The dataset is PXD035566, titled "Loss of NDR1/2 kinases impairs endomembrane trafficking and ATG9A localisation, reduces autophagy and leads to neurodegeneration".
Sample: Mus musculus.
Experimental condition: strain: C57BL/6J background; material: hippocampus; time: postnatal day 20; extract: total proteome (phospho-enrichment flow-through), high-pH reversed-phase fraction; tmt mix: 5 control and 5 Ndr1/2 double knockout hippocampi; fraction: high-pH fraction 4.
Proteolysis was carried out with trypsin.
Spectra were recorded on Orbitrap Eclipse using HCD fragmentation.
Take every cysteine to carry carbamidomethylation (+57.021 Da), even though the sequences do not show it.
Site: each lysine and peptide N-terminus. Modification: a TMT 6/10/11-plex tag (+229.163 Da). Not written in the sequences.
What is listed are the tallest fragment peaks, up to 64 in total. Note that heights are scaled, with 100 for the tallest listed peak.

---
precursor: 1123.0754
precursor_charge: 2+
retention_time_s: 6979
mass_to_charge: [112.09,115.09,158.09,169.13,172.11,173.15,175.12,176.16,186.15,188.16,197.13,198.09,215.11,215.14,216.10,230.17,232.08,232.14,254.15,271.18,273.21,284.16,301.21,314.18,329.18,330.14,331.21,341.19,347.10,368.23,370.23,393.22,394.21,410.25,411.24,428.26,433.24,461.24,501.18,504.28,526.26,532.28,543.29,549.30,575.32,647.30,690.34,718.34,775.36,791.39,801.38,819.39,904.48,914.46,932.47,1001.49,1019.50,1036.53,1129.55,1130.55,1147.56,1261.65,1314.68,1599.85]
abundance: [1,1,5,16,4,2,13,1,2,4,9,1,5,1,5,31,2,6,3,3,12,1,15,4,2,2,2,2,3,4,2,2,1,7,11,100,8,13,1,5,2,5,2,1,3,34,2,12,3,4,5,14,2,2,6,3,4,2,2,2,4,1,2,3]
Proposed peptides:
* ACADATLSQITNNIDPVGR - 0.99
PTMs: only the fixed ones
Elemental formula: C90[13C]4H158N27[15N]O33S
Monoisotopic mass: 2244.1371 Da
Intensity explained: 89%
Bond coverage: 14 of 18
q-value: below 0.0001
From protein: Guanine nucleotide-binding protein G(I)/G(S)/G(T) subunit beta-1 (Gnb1, P62874)
Position in protein: 24-42
Taxon: Mus musculus
Neutral mass: 2244.136 Da
Ions assigned:
428.26,y(4)
647.30,b(4)
230.17,intact tag
169.13,int. PV-CO
301.21,b(1)
819.39,b(6)
461.24,b(2)
175.12,y(1)
718.34,b(5)
273.21,a(1)
411.24,y(4)-NH3
197.13,int. PV
433.24,a(2)
410.25,y(4)-H2O
232.14,y(2)
932.47,b(7)
801.38,b(6)-H2O
215.11,y(2)-NH3
216.10,int. SQ
532.28,b(3)
158.09,y(1)-NH3
504.28,a(3)
1019.50,b(8)
791.39,a(6)
1147.56,b(9)
314.18,y(3)-NH3
347.10,int. CAD
1001.49,b(8)-H2O
254.15,int. PVG
914.46,b(7)-H2O
1130.55,b(9)-H2O iso1
526.26,y(5)-NH3
1129.55,b(9)-H2O
690.34,a(5)
329.18,int. LSQ
904.48,a(7)
330.14,int. TNN
331.21,y(3)
232.08,int. CA
543.29,y(5)
215.14,int. TL
112.09,immonium R-NH3
198.09,int. SQ-H2O